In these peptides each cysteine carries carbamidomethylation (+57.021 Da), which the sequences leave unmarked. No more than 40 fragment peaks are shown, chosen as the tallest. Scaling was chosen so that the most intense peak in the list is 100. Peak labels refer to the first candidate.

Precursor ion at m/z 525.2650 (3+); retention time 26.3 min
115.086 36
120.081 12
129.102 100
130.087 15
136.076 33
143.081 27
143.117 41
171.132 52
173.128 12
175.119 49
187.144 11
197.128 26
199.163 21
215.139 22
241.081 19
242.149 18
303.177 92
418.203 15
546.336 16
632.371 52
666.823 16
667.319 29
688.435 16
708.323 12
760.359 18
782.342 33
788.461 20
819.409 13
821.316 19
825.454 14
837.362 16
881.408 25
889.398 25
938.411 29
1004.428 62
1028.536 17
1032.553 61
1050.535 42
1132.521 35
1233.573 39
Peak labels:
y1	175.119
y2	303.177
y3	418.203
y6	760.359
y7	889.398
y8	1004.428
y9	1132.521
y10	1233.573
y11 2+	666.823
b2	143.081
b3	242.149
a2	115.086
Potential peptides:
  AAVVTKDENEVDQR 0.99
Intensity explained: 36%
Backbone bonds with an ion: 10 of 13
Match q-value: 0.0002
Protein: Large ribosomal subunit protein uL15/eL18 domain-containing protein (PHYPA_024934, A0A2K1IUN4)
Precursor neutral mass: 1572.773 Da
Stretches of unproven order: N9-V11

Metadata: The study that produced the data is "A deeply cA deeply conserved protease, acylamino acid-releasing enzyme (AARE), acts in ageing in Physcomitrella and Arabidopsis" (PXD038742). Proteolytic enzyme: trypsin. Acquired on Q Exactive.